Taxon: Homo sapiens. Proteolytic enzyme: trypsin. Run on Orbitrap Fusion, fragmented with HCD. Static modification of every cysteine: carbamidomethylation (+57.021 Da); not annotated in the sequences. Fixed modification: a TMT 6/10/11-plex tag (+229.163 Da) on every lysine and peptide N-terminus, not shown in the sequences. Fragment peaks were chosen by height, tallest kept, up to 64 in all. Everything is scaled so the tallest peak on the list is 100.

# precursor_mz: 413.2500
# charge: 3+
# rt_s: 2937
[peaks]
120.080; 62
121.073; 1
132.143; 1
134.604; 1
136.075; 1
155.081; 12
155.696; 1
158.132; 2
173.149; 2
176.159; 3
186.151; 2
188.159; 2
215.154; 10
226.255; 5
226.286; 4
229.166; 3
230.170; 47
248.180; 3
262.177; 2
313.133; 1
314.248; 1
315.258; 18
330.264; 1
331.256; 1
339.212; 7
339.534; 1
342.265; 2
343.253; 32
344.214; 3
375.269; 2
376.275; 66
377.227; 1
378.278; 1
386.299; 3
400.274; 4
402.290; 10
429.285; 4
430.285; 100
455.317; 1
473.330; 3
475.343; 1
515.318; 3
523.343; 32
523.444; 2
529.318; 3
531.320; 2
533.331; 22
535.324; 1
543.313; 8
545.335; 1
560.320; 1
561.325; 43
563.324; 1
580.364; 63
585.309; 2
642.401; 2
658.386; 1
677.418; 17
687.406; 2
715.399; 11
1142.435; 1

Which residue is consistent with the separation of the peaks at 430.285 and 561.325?
The gap equals 131.040 and corresponds to methionine (M), which has a residue mass of 131.040.

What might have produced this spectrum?
* ISMPGFK 99%

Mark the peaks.
immonium F = 120.080 | int PG = 155.081 | cleaved tag = 230.170 | y2(2+) = 262.177 | a1 = 315.258 | y4(2+) = 339.212 | b1 = 343.253 | y1 = 376.275 | a2 = 402.290 | b2 = 430.285 | y2 = 523.343 | a3 = 533.331 | b3-18 = 543.313 | b3 = 561.325 | y3 = 580.364 | y4 = 677.418 | a5 = 687.406 | b5 = 715.399

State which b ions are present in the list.
b1, b2, b3 and b5.